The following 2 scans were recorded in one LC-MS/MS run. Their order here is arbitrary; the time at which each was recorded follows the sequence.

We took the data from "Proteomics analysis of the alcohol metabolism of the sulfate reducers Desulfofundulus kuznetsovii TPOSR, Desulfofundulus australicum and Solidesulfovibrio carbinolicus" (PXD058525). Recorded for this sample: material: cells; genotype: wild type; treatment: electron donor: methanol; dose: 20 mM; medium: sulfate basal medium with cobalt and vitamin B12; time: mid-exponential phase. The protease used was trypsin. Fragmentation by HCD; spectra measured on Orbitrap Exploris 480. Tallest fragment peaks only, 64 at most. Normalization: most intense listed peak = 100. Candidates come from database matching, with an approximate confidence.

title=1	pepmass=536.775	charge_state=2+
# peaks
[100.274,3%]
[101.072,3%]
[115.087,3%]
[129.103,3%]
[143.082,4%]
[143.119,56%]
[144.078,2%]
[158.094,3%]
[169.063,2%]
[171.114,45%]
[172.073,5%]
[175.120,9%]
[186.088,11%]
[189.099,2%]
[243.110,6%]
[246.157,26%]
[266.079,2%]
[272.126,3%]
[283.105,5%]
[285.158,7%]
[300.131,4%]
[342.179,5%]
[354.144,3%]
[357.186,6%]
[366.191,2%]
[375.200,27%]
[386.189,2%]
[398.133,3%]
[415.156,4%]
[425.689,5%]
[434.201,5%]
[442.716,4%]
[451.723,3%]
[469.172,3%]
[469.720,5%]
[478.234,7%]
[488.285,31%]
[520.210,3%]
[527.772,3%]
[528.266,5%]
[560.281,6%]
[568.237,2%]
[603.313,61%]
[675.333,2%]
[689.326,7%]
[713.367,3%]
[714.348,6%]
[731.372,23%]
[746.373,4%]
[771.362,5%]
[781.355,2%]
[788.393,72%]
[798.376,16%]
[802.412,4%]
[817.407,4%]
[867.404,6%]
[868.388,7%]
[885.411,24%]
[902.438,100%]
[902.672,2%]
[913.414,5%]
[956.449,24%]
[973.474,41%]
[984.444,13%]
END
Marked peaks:
| m/z | ion |
|---|---|
| 101.07 | imm Q |
| 143.12 | a2 |
| 144.08 | int. NG-CO |
| 158.09 | y1-NH3 |
| 171.11 | b2 |
| 172.07 | int. NG |
| 175.12 | y1 |
| 186.09 | int. AN |
| 243.11 | int. ANG |
| 246.16 | y2 |
| 285.16 | b3 |
| 300.13 | int. NGQ |
| 342.18 | b4 |
| 357.19 | y3-H2O |
| 366.19 | y6++ |
| 375.20 | y3 |
| 386.19 | y7-NH3++ |
| 415.16 | int. NGQD |
| 442.72 | y8-H2O++ |
| 451.72 | y8++ |
| 478.23 | y9-H2O++ |
| 488.29 | y4 |
| 527.77 | precursor-H2O++ |
| 528.27 | precursor-NH3++ |
| 568.24 | b6-NH3 |
| 603.31 | y5 |
| 713.37 | y6-H2O |
| 714.35 | y6-NH3 |
| 731.37 | y6 |
| 771.36 | y7-NH3 |
| 788.39 | y7 |
| 885.41 | y8-NH3 |
| 902.44 | y8 |
| 956.45 | y9-NH3 |
| 973.47 | y9 |
Potential peptides:
* VANGQDIEAR, secure, 99%
tR = 12.1 min

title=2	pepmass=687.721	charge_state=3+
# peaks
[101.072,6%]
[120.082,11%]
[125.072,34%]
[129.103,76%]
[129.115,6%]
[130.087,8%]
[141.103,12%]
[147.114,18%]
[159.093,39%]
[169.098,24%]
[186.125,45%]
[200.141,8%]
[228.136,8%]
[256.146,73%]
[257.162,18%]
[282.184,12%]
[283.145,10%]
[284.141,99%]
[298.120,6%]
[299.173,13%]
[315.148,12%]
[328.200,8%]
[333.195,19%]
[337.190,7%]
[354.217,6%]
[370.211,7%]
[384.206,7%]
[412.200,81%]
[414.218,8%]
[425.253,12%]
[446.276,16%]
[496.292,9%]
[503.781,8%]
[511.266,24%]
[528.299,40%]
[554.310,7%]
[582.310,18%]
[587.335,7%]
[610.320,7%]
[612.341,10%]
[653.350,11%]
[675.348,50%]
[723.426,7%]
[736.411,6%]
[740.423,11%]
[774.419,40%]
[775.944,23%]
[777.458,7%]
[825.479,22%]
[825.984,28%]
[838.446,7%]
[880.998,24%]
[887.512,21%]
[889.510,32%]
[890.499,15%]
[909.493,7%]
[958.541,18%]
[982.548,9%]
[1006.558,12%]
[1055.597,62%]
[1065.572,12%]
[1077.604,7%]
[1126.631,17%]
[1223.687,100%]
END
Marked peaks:
| m/z | ion |
|---|---|
| 101.07 | imm Q |
| 129.10 | y1-H2O |
| 130.09 | y1-NH3 |
| 141.10 | int. PA-CO |
| 147.11 | y1 |
| 159.09 | imm W |
| 169.10 | int. PA |
| 186.13 | int. GK |
| 200.14 | int. QV-CO |
| 228.14 | int. QV |
| 256.15 | a2 |
| 257.16 | int. AGK |
| 282.18 | int. PAL |
| 284.14 | b2 |
| 299.17 | int. QVA |
| 315.15 | int. WQ |
| 328.20 | int. AAGK |
| 333.20 | y2 |
| 337.19 | int. PAPA |
| 354.22 | int. AGKP |
| 370.21 | int. QVAA |
| 384.21 | a3 |
| 412.20 | b3 |
| 414.22 | int. WQV |
| 446.28 | y3 |
| 503.78 | b10++ |
| 511.27 | b4 |
| 528.30 | y10++ |
| 554.31 | a5 |
| 582.31 | b5 |
| 612.34 | y12++ |
| 653.35 | b6 |
| 675.35 | y6 |
| 740.42 | y15++ |
| 774.42 | y7 |
| 775.94 | y16++ |
| 825.48 | y17++ |
| 825.98 | y17++ 13C |
| 881.00 | y18-NH3++ |
| 887.51 | y8 |
| 889.51 | y18++ |
| 958.54 | y9 |
| 982.55 | y19++ |
| 1006.56 | b10 |
| 1055.60 | y10 |
| 1126.63 | y11 |
| 1223.69 | y12 |
Potential peptides:
* PWQVAAGKPAPALVGGDLWK, secure, 99%
tR = 41.6 min